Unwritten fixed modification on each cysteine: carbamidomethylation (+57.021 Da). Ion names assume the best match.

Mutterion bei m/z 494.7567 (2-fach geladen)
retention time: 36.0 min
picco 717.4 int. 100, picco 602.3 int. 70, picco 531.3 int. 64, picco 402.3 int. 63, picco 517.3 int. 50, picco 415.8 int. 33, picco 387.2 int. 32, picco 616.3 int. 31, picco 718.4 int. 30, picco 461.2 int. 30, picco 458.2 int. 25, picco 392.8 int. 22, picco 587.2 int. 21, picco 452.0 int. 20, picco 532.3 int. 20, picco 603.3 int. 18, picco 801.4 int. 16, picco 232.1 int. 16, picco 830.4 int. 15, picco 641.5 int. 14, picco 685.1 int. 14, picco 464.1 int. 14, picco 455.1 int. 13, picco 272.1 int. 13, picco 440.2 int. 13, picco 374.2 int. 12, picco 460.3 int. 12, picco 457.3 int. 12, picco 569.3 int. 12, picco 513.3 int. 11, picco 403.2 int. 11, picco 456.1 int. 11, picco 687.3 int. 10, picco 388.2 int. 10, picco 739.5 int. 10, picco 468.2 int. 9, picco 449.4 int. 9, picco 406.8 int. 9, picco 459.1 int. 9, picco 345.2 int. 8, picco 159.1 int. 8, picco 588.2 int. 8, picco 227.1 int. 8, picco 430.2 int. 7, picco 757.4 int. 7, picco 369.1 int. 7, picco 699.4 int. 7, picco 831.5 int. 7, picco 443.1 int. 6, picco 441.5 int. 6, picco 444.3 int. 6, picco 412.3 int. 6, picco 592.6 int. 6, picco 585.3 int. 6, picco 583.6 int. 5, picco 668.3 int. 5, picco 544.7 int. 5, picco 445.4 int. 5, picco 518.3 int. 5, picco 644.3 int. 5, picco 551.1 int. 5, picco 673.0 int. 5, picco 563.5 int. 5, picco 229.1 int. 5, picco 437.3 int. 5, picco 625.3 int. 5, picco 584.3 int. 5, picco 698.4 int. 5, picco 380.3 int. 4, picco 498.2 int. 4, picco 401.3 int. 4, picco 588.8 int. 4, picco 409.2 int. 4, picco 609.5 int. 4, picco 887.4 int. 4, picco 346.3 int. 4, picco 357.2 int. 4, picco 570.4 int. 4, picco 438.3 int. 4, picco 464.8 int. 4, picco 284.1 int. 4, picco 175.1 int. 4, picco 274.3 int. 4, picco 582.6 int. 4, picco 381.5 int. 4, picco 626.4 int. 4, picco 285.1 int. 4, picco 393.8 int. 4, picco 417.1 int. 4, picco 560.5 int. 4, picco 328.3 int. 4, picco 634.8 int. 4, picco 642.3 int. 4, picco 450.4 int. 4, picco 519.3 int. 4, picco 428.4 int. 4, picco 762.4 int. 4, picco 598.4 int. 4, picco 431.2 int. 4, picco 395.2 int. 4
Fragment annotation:
- 159.1: b_2+
- 175.1: y_1+
- 232.1: y_2+
- 272.1: b_3+
- 345.2: y_3+
- 369.1: b_4-H2O+
- 387.2: b_4+
- 388.2: b_4+ 13C
- 402.3: y_4+
- 403.2: y_4+ 13C
- 415.8: y_8++
- 440.2: b_5-H2O+
- 458.2: b_5+
- 459.1: b_5+ 13C
- 513.3: y_5-H2O+
- 531.3: y_5+
- 532.3: y_5+ 13C
- 569.3: b_6-H2O+
- 570.4: b_6-H2O+ 13C
- 584.3: y_6-H2O+
- 585.3: y_6-NH3+
- 587.2: b_6+
- 588.2: b_6+ 13C
- 602.3: y_6+
- 603.3: y_6+ 13C
- 644.3: b_7+
- 717.4: y_7+
- 718.4: y_7+ 13C
- 757.4: b_8+
- 830.4: y_8+
- 831.5: y_8+ 13C
- 887.4: y_9+
Peptide: TGLDAEGLGR
Probability correct: 99%
Runners-up: none
Formula: C40H69N13O16
Share of listed intensity explained: 55%
Backbone bonds with an ion: 9 of 9
Measured neutral mass: 987.499 Da

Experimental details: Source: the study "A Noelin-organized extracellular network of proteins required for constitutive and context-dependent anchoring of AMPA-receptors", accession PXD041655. The study covers Mus musculus and Rattus norvegicus. The sample was digested using trypsin. Fragmented by CID. Fragment tolerance: 0.5 m/z.